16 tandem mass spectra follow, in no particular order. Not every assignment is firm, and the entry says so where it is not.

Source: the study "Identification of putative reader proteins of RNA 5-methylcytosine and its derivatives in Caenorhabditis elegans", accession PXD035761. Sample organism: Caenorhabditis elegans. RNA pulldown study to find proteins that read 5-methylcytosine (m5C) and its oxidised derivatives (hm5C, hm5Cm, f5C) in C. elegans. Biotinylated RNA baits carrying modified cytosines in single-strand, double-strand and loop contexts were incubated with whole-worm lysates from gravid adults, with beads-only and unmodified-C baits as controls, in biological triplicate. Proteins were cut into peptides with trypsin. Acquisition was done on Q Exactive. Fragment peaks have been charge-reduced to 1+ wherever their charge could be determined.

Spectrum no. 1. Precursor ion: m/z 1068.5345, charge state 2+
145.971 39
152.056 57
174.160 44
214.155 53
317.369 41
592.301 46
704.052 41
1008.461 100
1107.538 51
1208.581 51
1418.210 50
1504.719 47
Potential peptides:
1) QIWATNTITVSDVDYNAPK: possible, 60%
Precursor neutral mass: 2135.054 Da
Fragment annotation: y9+ = 1008.46; a2+ = 214.16; y10+ = 1107.54; y11+ = 1208.58; y5+ = 592.30

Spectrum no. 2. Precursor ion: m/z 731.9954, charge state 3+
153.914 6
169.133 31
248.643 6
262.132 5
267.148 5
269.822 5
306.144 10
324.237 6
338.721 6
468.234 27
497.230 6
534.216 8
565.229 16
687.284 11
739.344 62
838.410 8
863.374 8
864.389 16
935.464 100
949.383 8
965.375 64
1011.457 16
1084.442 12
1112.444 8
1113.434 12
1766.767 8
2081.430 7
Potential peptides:
1) YDNRDWDFFPVGEC[Carbamidomethyl]FVK: probable, 90%
Mods: carbamidomethylation on C14; Molecular formula: C102H136N24O29S; Cleavages seen: 5 of 16; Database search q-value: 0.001; Precursor neutral mass: 2192.964 Da; Order taken from the database: Y1-D7, G12-K17
Fragment annotation: y8+ = 935.46; b7+ = 965.38; y6+ = 739.34; y8++ = 468.23; a8+ = 1084.44; y7+ = 838.41; b8+ = 1112.44

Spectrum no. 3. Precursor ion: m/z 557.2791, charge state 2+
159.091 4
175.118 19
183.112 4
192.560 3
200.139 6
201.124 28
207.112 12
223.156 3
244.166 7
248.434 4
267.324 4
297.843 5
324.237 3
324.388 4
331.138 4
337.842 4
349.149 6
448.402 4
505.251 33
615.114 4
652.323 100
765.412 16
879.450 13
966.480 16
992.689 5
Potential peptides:
1) FSNIFAQMR: confident, 99%
Mods: none; Molecular formula: C50H76N14O13S; Cleavages seen: 6 of 8; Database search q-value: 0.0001; Precursor neutral mass: 1112.544 Da; Order taken from the database: A6-M8
Fragment annotation: y5+ = 652.32; y4+ = 505.25; y1+ = 175.12; y8+ = 966.48; y6+ = 765.41; y7+ = 879.45; a2+ = 207.11; b3+ = 349.15; b3-H2O+ = 331.14

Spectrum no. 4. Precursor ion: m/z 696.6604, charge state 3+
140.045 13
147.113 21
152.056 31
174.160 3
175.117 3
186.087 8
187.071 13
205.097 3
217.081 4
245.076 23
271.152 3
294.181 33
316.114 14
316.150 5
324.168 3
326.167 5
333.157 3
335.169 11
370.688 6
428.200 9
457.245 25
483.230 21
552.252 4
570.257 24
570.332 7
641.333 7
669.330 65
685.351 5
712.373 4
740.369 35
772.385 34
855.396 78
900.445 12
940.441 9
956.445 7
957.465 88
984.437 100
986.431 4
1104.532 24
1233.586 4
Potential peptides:
1) RNPDSVADEFGQSDLYFK: confident, 99%
Mods: none; Molecular formula: C92H134N24O32; Cleavages seen: 15 of 17; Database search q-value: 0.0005; Precursor neutral mass: 2086.959 Da; Order taken from the database: R1-N2, P3-D4
Fragment annotation: b9+ = 984.44; y8+ = 957.47; b8+ = 855.40; b6+ = 669.33; b7+ = 740.37; y6+ = 772.39; y2+ = 294.18; y3+ = 457.25; b5+ = 570.26; y9+ = 1104.53; DE internal = 245.08; y1+ = 147.11; b4+ = 483.23; ADE internal = 316.11; AD internal = 187.07; y7+ = 900.45; b6++ = 335.17; y8-NH3+ = 940.44; b8++ = 428.20; GQ internal = 186.09; a9+ = 956.45; a6+ = 641.33; y4+ = 570.33; b7++ = 370.69; SDL internal = 316.15; b6-H2O++ = 326.17; y5+ = 685.35; y10+ = 1233.59; DE-CO internal = 217.08; b5-H2O+ = 552.25; a7+ = 712.37; FG internal = 205.10; b2+ = 271.15; FGQ internal = 333.16

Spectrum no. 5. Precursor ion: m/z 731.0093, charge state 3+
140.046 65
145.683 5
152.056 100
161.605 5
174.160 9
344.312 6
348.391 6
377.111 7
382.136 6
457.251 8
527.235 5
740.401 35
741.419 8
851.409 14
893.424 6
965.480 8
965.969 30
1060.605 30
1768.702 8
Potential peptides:
1) TC[Carbamidomethyl]DIC[Carbamidomethyl]NETHPSVSTILSTR: possible, 60%
Precursor neutral mass: 2190.006 Da
Fragment annotation: y10+ = 1060.61; y15++ = 851.41; y17++ = 965.48; b3+ = 377.11

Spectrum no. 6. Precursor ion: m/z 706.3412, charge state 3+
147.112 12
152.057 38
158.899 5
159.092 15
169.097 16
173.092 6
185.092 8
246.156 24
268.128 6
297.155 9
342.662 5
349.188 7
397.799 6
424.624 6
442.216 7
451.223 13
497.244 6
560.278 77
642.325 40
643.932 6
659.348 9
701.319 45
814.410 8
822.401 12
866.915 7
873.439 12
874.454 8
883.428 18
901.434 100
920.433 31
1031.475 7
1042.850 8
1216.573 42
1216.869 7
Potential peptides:
1) RDAQTELSPAQAATHDFMK: probable, 90%
Mods: none; Molecular formula: C89H141N27O31S; Cleavages seen: 5 of 18; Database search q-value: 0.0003; Precursor neutral mass: 2116.002 Da; Order taken from the database: R1-E6, P9-Q11, A12-M18
Fragment annotation: b8+ = 901.43; b6+ = 701.32; y11+ = 1216.57; y8+ = 920.43; b8-H2O+ = 883.43; PA internal = 169.10; b8++ = 451.22; a8+ = 873.44; y1+ = 147.11; PAQ internal = 297.16; b7+ = 814.41; SP internal = 185.09; b8-H2O++ = 442.22; AT internal = 173.09

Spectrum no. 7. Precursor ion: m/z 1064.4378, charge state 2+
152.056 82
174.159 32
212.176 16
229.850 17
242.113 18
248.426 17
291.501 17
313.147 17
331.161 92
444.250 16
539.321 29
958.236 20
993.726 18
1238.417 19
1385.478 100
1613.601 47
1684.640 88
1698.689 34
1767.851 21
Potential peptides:
1) STAAIADLFDDDDEDEEEK: probable, 90%
Mods: none; Molecular formula: C87H130N20O42; Cleavages seen: 5 of 18; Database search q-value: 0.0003; Precursor neutral mass: 2126.861 Da; Order taken from the database: S1-A4, D7-L8, D10-K19
Fragment annotation: y11+ = 1385.48; b4+ = 331.16; y14+ = 1684.64; y13+ = 1613.60; y10+ = 1238.42; b3-H2O+ = 242.11; b4-H2O+ = 313.15; b5+ = 444.25

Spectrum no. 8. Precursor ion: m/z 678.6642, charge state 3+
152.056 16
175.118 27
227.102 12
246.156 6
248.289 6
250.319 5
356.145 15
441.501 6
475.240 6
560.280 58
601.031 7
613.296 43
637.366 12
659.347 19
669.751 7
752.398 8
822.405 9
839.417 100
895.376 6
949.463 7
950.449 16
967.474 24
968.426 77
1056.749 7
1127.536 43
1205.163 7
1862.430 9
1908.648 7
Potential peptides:
1) TREPEPEEVQSDTFTIR: probable, 90%
Mods: none; Molecular formula: C86H136N24O33; Cleavages seen: 7 of 16; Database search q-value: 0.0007; Precursor neutral mass: 2032.971 Da; Order taken from the database: T1-E5, P6-E8, T13-I16
Fragment annotation: y7+ = 839.42; b8+ = 968.43; b5+ = 613.30; y1+ = 175.12; y8+ = 967.47; y8-NH3+ = 950.45; EPE internal = 356.15; EP internal = 227.10; y5+ = 637.37; y7-NH3+ = 822.41; y6+ = 752.40; y8-H2O+ = 949.46; y8-H2O++ = 475.24

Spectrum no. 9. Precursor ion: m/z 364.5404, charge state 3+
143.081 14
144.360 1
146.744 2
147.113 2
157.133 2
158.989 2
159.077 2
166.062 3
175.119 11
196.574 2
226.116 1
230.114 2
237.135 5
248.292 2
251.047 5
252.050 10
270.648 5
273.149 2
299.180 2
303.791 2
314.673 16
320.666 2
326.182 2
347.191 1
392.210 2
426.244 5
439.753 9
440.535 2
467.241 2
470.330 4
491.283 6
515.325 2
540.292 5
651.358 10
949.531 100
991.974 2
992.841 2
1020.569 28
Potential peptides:
1) AAAARPGAPGPR: probable, 85%
Mods: none; Molecular formula: C46H78N18O13; Cleavages seen: 6 of 11; Precursor neutral mass: 1090.599 Da; Order taken from the database: A4-R5, P6-A8, P9-P11
Fragment annotation: y10+ = 949.53; y11+ = 1020.57; b2+ = 143.08; y1+ = 175.12; y7+ = 651.36; y9++ = 439.75; y4+ = 426.24; y7++ = 326.18; AAR internal = 299.18; PGA internal = 226.12

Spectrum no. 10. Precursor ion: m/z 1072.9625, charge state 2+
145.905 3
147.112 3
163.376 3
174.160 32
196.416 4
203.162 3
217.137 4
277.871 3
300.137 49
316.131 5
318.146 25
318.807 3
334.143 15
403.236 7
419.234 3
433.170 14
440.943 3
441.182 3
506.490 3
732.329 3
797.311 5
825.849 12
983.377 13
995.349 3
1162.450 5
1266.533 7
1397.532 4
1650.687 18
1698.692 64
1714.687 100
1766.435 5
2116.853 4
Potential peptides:
1) VSMIPGYDGEIADEDM[Oxidation]C[Carbamidomethyl]VK: probable, 90%
Mods: oxidation on M16 and carbamidomethylation on C17; Molecular formula: C89H141N21O34S3; Cleavages seen: 5 of 18; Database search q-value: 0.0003; Precursor neutral mass: 2143.910 Da; Order taken from the database: V1-M3, P5-I11, A12-D13, E14-V18
Fragment annotation: y15+ = 1714.69; b3-H2O+ = 300.14; b3+ = 318.15; y15-CH4SO+ = 1650.69; PGYD internal = 433.17; y8+ = 983.38; y6+ = 797.31; y1+ = 147.11

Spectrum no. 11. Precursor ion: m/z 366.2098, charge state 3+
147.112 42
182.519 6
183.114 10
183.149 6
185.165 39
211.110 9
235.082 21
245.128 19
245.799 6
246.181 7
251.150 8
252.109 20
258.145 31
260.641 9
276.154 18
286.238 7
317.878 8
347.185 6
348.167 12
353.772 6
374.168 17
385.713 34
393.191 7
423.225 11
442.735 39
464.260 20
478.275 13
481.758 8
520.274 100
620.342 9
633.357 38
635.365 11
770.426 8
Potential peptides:
1) VLNHLPFEK: confident, 99%
Mods: none; Molecular formula: C52H81N13O13; Cleavages seen: 7 of 8; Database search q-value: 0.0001; Precursor neutral mass: 1095.608 Da; Order taken from the database: V1-L2
Fragment annotation: y4+ = 520.27; y1+ = 147.11; a2+ = 185.17; y7++ = 442.74; y5+ = 633.36; y6++ = 385.71; y2-H2O+ = 258.15; b4+ = 464.26; NH internal = 252.11; PF internal = 245.13; y2+ = 276.15; PFE internal = 374.17; LNHL internal = 478.28; y3+ = 423.23; y4++ = 260.64; HL internal = 251.15

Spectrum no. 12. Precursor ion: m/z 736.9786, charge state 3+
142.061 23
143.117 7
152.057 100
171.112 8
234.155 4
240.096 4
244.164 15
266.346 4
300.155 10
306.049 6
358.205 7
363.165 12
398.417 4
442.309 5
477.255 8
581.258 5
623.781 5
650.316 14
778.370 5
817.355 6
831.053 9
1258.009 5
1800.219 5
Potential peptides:
1) AVEVNNDSDDNEEQYENPK: probable, 90%
Mods: none; Molecular formula: C89H133N25O41; Cleavages seen: 6 of 18; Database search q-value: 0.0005; Precursor neutral mass: 2207.914 Da; Order taken from the database: A1-V2, V4-E13, Y15-E16, P18-K19
Fragment annotation: y2+ = 244.16; y5+ = 650.32; b3+ = 300.16; b2+ = 171.11; a2+ = 143.12; y3+ = 358.21; y6+ = 778.37

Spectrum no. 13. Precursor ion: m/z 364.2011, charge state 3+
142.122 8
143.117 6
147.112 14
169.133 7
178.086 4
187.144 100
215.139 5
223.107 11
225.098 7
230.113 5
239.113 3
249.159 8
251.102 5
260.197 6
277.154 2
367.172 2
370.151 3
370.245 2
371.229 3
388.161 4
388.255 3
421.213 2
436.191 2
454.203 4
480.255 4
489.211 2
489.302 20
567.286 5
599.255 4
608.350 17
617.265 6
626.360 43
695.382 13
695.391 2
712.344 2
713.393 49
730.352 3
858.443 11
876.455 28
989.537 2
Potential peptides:
1) TIYSHTQIK: confident, 99%
Mods: none; Molecular formula: C49H79N13O15; Cleavages seen: 8 of 8; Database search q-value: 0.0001; Precursor neutral mass: 1089.581 Da; Order taken from the database: none
Fragment annotation: a2+ = 187.14; y6+ = 713.39; y5+ = 626.36; y7+ = 876.46; y4+ = 489.30; y5-H2O+ = 608.35; y1+ = 147.11; y6-H2O+ = 695.38; y7-H2O+ = 858.44; YS-CO internal = 223.11; IY-CO internal = 249.16; SH internal = 225.10; y2+ = 260.20; b2+ = 215.14; TQ internal = 230.11; YS internal = 251.10; SHTQ internal = 454.20; HTQI internal = 480.26; YSH internal = 388.16; y3-NH3+ = 371.23; HT internal = 239.11; y3+ = 388.26; YSH-H2O internal = 370.15; y8+ = 989.54; HTQ internal = 367.17; y3-H2O+ = 370.25; YSHT internal = 489.21; IY internal = 277.15

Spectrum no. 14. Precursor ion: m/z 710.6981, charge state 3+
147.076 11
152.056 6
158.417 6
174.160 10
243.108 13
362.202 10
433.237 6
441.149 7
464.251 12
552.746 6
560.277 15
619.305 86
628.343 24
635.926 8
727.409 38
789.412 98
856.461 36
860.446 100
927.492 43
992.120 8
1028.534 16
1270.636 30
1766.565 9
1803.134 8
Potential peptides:
1) ASLREAVEATNQAGIGEANTK: confident, 99%
Mods: none; Molecular formula: C87H148N28O34; Cleavages seen: 10 of 20; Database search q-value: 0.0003; Precursor neutral mass: 2129.072 Da; Order taken from the database: A1-A6, N11-Q12, G14-I15, G16-E17, N19-K21
Fragment annotation: y9+ = 860.45; y8+ = 789.41; y6+ = 619.31; b9+ = 927.49; b7+ = 727.41; b8+ = 856.46; b12+ = 1270.64; b6+ = 628.34; b10+ = 1028.53; NQ internal = 243.11; b9++ = 464.25; y3+ = 362.20; y4+ = 433.24

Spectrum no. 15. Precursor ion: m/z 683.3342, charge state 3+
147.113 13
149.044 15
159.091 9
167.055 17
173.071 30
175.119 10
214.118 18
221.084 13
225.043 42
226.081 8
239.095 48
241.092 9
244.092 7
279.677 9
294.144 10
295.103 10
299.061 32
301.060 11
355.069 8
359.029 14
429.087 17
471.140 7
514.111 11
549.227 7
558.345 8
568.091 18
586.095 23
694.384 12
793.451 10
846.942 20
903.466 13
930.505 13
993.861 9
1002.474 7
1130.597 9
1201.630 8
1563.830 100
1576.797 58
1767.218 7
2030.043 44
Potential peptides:
1) VNEEPMFAAEHVYSIVGR: probable, 90%
Mods: none; Molecular formula: C91H138N24O28S; Cleavages seen: 8 of 17; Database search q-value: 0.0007; Precursor neutral mass: 2046.981 Da; Order taken from the database: V1-N2, P5-F7, A9-E10, Y13-G17
Fragment annotation: y14+ = 1576.80; b2+ = 214.12; y8+ = 930.51; y6+ = 694.38; y1+ = 175.12; y7+ = 793.45; y10+ = 1130.60; y11+ = 1201.63

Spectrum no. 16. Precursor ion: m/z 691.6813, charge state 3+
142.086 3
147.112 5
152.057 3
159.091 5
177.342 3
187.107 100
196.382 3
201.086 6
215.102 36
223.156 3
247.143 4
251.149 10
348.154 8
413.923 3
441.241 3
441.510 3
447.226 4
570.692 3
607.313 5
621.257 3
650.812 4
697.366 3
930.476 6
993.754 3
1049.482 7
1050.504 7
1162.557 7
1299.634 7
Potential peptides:
1) DVAEFVIHLAQENPTFDK: probable, 90%
Mods: none; Molecular formula: C94H141N23O30; Cleavages seen: 6 of 17; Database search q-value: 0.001; Precursor neutral mass: 2072.022 Da; Order taken from the database: D1-V2, A3-I7, A10-N13, P14-D17
Fragment annotation: a2+ = 187.11; b2+ = 215.10; IH internal = 251.15; AEF internal = 348.15; y10+ = 1162.56; y11+ = 1299.63; y9+ = 1049.48; AE internal = 201.09; y5+ = 607.31; y1+ = 147.11; FV internal = 247.14; b8-H2O++ = 447.23; IH-CO internal = 223.16